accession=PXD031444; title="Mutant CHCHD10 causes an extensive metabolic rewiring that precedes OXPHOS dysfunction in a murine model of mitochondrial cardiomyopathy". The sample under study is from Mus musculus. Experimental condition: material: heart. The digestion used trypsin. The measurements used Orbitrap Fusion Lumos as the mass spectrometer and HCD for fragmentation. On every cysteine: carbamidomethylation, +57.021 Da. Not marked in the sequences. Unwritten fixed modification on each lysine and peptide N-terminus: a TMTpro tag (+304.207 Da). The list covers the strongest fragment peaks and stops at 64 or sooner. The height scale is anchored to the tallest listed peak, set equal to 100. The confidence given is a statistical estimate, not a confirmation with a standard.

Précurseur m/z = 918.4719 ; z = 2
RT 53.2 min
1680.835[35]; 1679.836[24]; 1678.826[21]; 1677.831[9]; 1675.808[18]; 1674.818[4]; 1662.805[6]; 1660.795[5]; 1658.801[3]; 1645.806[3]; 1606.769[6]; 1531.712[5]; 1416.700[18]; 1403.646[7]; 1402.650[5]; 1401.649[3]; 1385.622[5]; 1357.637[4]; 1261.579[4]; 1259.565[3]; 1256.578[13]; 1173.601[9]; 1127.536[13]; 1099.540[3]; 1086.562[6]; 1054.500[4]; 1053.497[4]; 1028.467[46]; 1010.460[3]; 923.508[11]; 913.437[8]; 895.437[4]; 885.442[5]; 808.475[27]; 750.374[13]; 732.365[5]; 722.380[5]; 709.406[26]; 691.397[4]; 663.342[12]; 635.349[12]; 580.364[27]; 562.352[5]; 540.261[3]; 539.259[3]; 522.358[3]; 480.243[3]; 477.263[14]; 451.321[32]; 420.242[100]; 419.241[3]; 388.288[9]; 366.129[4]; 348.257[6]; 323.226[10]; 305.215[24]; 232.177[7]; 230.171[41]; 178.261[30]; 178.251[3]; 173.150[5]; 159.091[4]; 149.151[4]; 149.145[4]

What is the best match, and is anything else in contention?
#1 N[+0.9840]GWSYDVEEK, probability 0.99

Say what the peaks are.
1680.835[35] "?"; 1679.836[24] "?"; 1678.826[21] "?"; 1677.831[9] "?"; 1675.808[18] "?"; 1674.818[4] "?"; 1662.805[6] "?"; 1660.795[5] "?"; 1658.801[3] "?"; 1645.806[3] "?"; 1606.769[6] "?"; 1531.712[5] "?"; 1416.700[18] "y9"; 1403.646[7] "?"; 1402.650[5] "?"; 1401.649[3] "?"; 1385.622[5] "b9"; 1357.637[4] "?"; 1261.579[4] "?"; 1259.565[3] "?"; 1256.578[13] "b8"; 1173.601[9] "y7"; 1127.536[13] "b7"; 1099.540[3] "a7"; 1086.562[6] "y6"; 1054.500[4] "?"; 1053.497[4] "?"; 1028.467[46] "b6"; 1010.460[3] "b6-H2O"; 923.508[11] "y5"; 913.437[8] "b5"; 895.437[4] "?"; 885.442[5] "a5"; 808.475[27] "y4"; 750.374[13] "b4"; 732.365[5] "b4-H2O"; 722.380[5] "a4"; 709.406[26] "y3"; 691.397[4] "y3-H2O"; 663.342[12] "b3"; 635.349[12] "a3"; 580.364[27] "y2"; 562.352[5] "y2-H2O"; 540.261[3] "?"; 539.259[3] "?"; 522.358[3] "?"; 480.243[3] "?"; 477.263[14] "b2"; 451.321[32] "y1"; 420.242[100] "b1"; 419.241[3] "?"; 388.288[9] "?"; 366.129[4] "SYD internal"; 348.257[6] "?"; 323.226[10] "?"; 305.215[24] "tag ion"; 232.177[7] "?"; 230.171[41] "?"; 178.261[30] "?"; 178.251[3] "?"; 173.150[5] "?"; 159.091[4] "immonium W"; 149.151[4] "?"; 149.145[4] "?"

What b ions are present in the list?
b1, b2, b3, b4, b5, b6, b7, b8 and b9.

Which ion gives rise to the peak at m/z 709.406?
m/z 709.406 corresponds to y3, i.e. the last 3 residues (EEK), charge 1+.

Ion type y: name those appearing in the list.
y1, y2, y3, y4, y5, y6, y7 and y9.